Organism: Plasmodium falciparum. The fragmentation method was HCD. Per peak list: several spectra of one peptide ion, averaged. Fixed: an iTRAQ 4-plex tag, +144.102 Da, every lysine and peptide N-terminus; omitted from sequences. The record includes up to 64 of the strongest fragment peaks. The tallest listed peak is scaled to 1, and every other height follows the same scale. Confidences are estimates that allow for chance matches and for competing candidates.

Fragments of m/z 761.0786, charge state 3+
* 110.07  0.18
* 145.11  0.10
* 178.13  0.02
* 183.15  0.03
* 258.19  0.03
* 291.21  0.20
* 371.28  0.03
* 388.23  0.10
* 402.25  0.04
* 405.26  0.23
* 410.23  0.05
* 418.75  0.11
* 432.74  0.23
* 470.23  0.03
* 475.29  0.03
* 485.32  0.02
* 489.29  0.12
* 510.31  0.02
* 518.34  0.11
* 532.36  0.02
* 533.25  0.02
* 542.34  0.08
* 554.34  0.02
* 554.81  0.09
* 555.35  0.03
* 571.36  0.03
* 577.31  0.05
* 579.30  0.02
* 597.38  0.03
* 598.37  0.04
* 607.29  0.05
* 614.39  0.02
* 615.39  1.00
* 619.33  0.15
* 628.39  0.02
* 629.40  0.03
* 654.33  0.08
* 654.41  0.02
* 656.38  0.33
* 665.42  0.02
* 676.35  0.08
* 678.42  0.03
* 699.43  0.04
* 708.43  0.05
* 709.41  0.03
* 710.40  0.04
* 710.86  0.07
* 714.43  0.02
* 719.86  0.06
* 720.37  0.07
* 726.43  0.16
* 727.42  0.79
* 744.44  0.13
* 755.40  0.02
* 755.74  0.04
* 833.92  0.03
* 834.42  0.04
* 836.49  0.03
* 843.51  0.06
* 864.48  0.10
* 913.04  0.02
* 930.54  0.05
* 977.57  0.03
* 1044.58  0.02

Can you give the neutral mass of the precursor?
Take the m/z, subtract 1.00728, multiply what remains by 3, and you get 2280.214 Da.

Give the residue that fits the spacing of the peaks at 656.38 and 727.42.
gap=71.04; residue=alanine (A); residue mass=71.04

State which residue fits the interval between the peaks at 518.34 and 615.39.
The match is proline (P): gap 97.05, residue mass 97.05.

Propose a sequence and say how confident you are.
IIGNNAHIMENSVEPLNK
Certainty: 99%

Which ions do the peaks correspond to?
mz,ion
615.39,y4
727.42,b6
656.38,b5
405.26,y2
432.74,b7 2+
291.21,y1
110.07,imm H
726.43,y5-H2O
619.33,b10 2+
744.44,y5
489.29,b8 2+
518.34,y3
145.11,whole tag
388.23,y2-NH3
864.48,b7
554.81,b9 2+
542.34,b4
676.35,b11 2+
720.37,b12 2+ isotope
710.86,b12-H2O 2+
719.86,b12 2+
843.51,y6
930.54,y7
699.43,a6
834.42,b14 2+ isotope
755.74,precursor-NH3 3+ isotope
598.37,y4-NH3
710.40,b6-NH3
977.57,b8
833.92,b14 2+
597.38,y4-H2O
371.28,b2
836.49,a7
709.41,b6-H2O
258.19,b1
628.39,a5
1044.58,y8
755.40,precursor-NH3 3+

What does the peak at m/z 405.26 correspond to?
At m/z 405.26: y2, corresponding to the last 2 residues (NK), charge 1+.

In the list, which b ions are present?
b1, b2, b4, b5, b6, b7, b8, b9, b10, b11, b12 and b14.

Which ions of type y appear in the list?
y1, y2, y3, y4, y5, y6, y7 and y8.